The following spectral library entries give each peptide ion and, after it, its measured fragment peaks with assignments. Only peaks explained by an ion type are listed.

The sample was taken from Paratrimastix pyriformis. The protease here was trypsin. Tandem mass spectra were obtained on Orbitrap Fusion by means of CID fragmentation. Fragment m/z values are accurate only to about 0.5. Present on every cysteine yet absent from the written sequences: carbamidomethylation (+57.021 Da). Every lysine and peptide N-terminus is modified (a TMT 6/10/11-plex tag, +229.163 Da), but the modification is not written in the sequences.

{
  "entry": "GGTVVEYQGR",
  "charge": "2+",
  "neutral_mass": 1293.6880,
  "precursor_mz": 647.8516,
  "ms2": [[772.44, 1.000, "b6"], [523.27, 0.731, "y4"], [544.32, 0.547, "b4"], [638.94, 0.478, "parent-18^2"], [935.58, 0.231, "b7"], [445.32, 0.167, "b3"], [1063.71, 0.160, "b8"], [751.46, 0.160, "y6"], [615.47, 0.150, "a5"], [1120.62, 0.131, "b9"], [850.52, 0.122, "y7"], [951.50, 0.104, "y8"], [1008.53, 0.087, "y9"], [516.31, 0.086, "a4"], [344.26, 0.070, "b2"], [506.23, 0.052, "y4-17"], [417.34, 0.046, "a3"], [287.28, 0.046, "b1"], [1121.63, 0.039, "b9 iso1"], [326.21, 0.038, "b2-18"], [526.28, 0.032, "b4-18"], [545.34, 0.028, "b4 iso1"], [316.31, 0.023, "a2"], [232.23, 0.022, "y2"], [215.21, 0.022, "y2-17"]]
}
Estimated probability: 0.99